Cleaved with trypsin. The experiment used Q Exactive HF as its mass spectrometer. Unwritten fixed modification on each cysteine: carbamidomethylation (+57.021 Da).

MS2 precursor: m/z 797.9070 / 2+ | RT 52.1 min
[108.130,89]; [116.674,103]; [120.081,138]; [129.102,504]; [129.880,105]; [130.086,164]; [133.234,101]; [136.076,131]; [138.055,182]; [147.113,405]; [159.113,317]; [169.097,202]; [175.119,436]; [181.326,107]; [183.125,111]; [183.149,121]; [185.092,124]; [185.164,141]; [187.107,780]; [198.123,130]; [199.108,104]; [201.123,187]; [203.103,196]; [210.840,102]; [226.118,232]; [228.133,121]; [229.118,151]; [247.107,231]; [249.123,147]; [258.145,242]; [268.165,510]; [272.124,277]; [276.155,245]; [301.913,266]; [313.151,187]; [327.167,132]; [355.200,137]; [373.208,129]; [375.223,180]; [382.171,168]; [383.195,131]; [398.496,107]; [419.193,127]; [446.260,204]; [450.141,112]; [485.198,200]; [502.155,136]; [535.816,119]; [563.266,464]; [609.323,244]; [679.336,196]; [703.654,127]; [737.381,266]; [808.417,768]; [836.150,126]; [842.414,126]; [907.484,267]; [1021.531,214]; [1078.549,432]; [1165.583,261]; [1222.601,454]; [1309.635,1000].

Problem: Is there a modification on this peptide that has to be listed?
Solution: No, none.

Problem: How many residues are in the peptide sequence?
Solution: 16 residues long.

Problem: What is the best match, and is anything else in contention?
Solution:
#1 VSVSGSGNVAQYAVEK, probability 99%

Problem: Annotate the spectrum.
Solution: 129.10: y1-H2O, 130.09: y1-NH3, 136.08: immonium Y, 147.11: y1, 159.11: a2, 169.10: b2-H2O, 187.11: b2, 201.12: VE-CO internal, 229.12: VE internal, 258.15: y2-H2O, 268.17: b3-H2O, 276.16: y2, 355.20: b4-H2O, 373.21: b4, 375.22: y3, 446.26: y4, 609.32: y5, 737.38: y6, 808.42: y7, 907.48: y8, 1021.53: y9, 1078.55: y10, 1165.58: y11, 1222.60: y12, 1309.64: y13